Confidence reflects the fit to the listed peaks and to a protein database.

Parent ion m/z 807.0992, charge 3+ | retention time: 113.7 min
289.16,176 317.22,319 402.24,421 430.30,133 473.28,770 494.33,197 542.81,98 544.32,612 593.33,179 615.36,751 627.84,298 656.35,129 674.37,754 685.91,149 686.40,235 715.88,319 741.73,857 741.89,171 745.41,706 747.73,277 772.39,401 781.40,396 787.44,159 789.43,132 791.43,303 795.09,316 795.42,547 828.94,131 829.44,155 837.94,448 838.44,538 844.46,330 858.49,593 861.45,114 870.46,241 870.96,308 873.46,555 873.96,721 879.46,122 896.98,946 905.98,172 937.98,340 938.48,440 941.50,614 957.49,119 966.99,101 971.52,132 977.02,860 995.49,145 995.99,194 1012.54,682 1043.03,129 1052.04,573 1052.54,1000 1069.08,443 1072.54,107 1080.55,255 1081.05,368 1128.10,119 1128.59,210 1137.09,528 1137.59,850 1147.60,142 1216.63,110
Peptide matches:
1. KAMLEDIAVLTSGTMIAEDLGLK, 99%
Elemental formula: C105H183N25O35S2
Monoisotopic mass: 2418.2750 Da
Backbone bonds with an ion: 13 of 22
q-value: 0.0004
Observed mass: 2418.276 Da
Order not fixed by the main ion series: K1-V9, G13-T14
Assignments: 317.22: y3 | 430.30: y4 | 542.81: b10++ | 593.33: b11++ | 627.84: b12-H2O++ | 656.35: y6-H2O | 674.37: y6 | 715.88: b14++ | 745.41: y7 | 772.39: b15-H2O++ | 781.40: b15++ | 828.94: b16-H2O++ | 829.44: b16-H2O++ isotope | 837.94: b16++ | 838.44: b16++ isotope | 858.49: y8 | 873.46: b17++ | 873.96: b17++ isotope | 937.98: b18++ | 938.48: b18++ isotope | 971.52: b9 | 995.49: b19++ | 995.99: b19++ isotope | 1043.03: b20-H2O++ | 1052.04: b20++ | 1052.54: b20++ isotope | 1080.55: b21++ | 1081.05: b21++ isotope | 1137.09: b22++ | 1137.59: y22-NH3++ | 1147.60: y11 | 1216.63: y12-H2O

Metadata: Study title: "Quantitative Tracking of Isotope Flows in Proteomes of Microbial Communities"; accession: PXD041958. Conditions of this sample: organism: acid mine drainage microbial community; material: biofilm; time: time point 0; setting: laboratory bioreactor, 40 °C, aerobic. Digestion enzyme: trypsin. Acquired on LTQ Orbitrap Velos with CID.